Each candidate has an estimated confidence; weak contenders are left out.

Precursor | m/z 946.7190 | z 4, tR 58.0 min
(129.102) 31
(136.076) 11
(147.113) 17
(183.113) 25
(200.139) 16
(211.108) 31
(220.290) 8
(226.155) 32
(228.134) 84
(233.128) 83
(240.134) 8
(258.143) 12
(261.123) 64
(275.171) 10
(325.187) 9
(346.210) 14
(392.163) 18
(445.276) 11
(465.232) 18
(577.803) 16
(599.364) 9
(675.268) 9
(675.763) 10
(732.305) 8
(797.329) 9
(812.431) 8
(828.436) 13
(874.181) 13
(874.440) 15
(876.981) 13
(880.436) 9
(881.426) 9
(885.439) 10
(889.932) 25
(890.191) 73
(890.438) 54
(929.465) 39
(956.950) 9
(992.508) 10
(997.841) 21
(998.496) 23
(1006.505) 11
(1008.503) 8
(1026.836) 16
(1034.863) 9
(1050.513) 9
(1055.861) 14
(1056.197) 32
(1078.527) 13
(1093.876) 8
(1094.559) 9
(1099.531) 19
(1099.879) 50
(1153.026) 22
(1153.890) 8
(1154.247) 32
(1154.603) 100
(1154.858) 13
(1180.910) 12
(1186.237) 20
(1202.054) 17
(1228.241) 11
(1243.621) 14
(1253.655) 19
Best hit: INPYMSSPC[Carbamidomethyl]HIEM[Oxidation]ILTEKEQIVPKPEEEVAQK
Confidence: 50%
Alternative assignments: INPYM[Oxidation]SSPC[Carbamidomethyl]HIEMILTEKEQIVPKPEEEVAQK 40%
Precursor neutral mass: 3782.847 Da
Peak labels for the first candidate: 1154.603: y10 | 228.134: b2 | 929.465: y8 | 1056.197: y27 3+ isotope | 129.102: y1-H2O | 211.108: b2-NH3 | 889.932: y30 4+ | 997.841: y25 3+ | 1186.237: y30 3+ | 1253.655: y11 | 1099.531: y28 3+ | 392.163: PYM internal | 465.232: y8 2+ | 147.113: y1 | 200.139: a2 | 577.803: y10 2+ | 346.210: y3 | 1055.861: y27 3+ | 258.143: y2-NH3 | 136.076: immonium Y | 445.276: y4 | 275.171: y2 | 325.187: b3 | 812.431: y14 2+ | 1153.890: y29 3+

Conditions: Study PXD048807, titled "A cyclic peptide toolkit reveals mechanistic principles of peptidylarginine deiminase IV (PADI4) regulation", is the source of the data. This sample is of Mus musculus origin. The sample: strain: E14 mouse embryonic stem cells; material: cell lysate; genotype: stable expression of human PADI4; extract: cyclic peptide pull-down. Digestion enzyme: trypsin. Peptides were fragmented with HCD and the spectra were recorded on Q Exactive.